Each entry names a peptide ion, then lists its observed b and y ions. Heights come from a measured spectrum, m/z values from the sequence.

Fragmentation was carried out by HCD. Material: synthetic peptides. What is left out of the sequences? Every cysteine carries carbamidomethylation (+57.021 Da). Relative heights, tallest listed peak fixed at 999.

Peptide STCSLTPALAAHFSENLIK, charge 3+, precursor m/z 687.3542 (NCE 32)
147.113	186	y1
189.087	255	b2
260.197	99	y2
349.118	34	b3
436.150	26	b4
487.324	25	y4
494.267	37	y8(2+)
529.785	30	y9(2+)
621.846	87	y11(2+)
657.364	95	y12(2+)
703.398	108	y6
705.891	999	y13(2+)
756.414	453	y14(2+)
812.956	148	y15(2+)
818.371	28	b8
850.467	190	y7
856.473	217	y16(2+)
936.488	77	y17(2+)
987.526	257	y8
1058.563	191	y9
1129.600	219	y10
1242.684	80	y11
1313.721	38	y12
1410.774	231	y13

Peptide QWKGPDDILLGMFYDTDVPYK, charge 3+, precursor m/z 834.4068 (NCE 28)
147.113	181	y1
310.176	75	y2
407.229	999	y3
470.730	170	b8(2+)
506.297	159	y4
527.272	265	b9(2+)
612.325	240	b11(2+)
722.372	199	y6
781.384	142	y13(2+)
837.399	345	y7
940.452	234	b8
1000.462	532	y8
1001.479	283	y17(2+)
1053.536	216	b9
1147.531	371	y9
1278.571	147	y10
1335.593	589	y11

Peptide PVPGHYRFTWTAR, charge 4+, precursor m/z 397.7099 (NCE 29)
174.106	8	y3(2+)
175.119	64	y1
197.128	130	b2
244.634	26	b5(2+)
246.156	90	y2
267.145	4	y4(2+)
318.836	7	b8(3+)
347.204	225	y3
351.203	24	b4
352.519	14	b9(3+)
391.203	4	y6(2+)
404.217	3	b7(2+)
413.212	202	y9(3+)
414.545	16	b10(3+)
432.220	82	y10(3+)
464.570	999	y11(3+)
469.254	43	y7(2+)
477.751	5	b8(2+)
488.262	5	b5
497.593	66	y12(3+)
528.275	19	b9(2+)
533.283	57	y4
550.785	266	y8(2+)
619.315	115	y9(2+)
621.314	3	b10(2+)
634.331	13	y5
647.826	333	y10(2+)
696.352	93	y11(2+)
781.399	12	y6

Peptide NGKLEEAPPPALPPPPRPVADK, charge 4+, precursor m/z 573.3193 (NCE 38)
147.113	272	y1
172.072	16	b2
262.140	54	y2
300.167	58	b3
333.177	26	y3
336.172	55	b6(2+)
343.203	49	y6(2+)
358.542	21	y10(3+)
371.690	74	b7(2+)
391.730	20	y7(2+)
396.236	33	y11(3+)
413.251	76	b4
420.217	104	b8(2+)
440.256	274	y8(2+)
452.266	96	y13(3+)
468.743	18	b9(2+)
484.617	245	y14(3+)
488.782	536	y9(2+)
516.968	92	y15(3+)
529.298	73	y5
537.309	999	y10(2+)
542.293	95	b5
593.851	41	y11(2+)
653.367	80	b19(3+)
671.336	146	b6
677.896	72	y13(2+)
715.388	22	b21(3+)
726.422	160	y14(2+)
742.373	637	b7
782.452	135	y7
839.426	34	b8
879.505	362	y8
976.557	401	y9
1073.610	644	y10
1186.694	24	y11

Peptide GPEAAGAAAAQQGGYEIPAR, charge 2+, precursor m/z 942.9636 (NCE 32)
155.081	245	b2
175.119	248	y1
246.156	112	y2
284.124	499	b3
343.209	999	y3
355.161	285	b4
426.198	207	b5
456.293	280	y4
483.220	148	b6
554.257	207	b7
585.336	88	y5
625.294	151	b8
696.331	124	b9
805.420	54	y7
862.442	365	y8
990.500	315	y9
1118.559	318	y10
1189.596	457	y11
1260.633	627	y12
1331.670	657	y13
1402.707	237	y14
1459.729	636	y15
1530.766	222	y16
1601.803	86	y17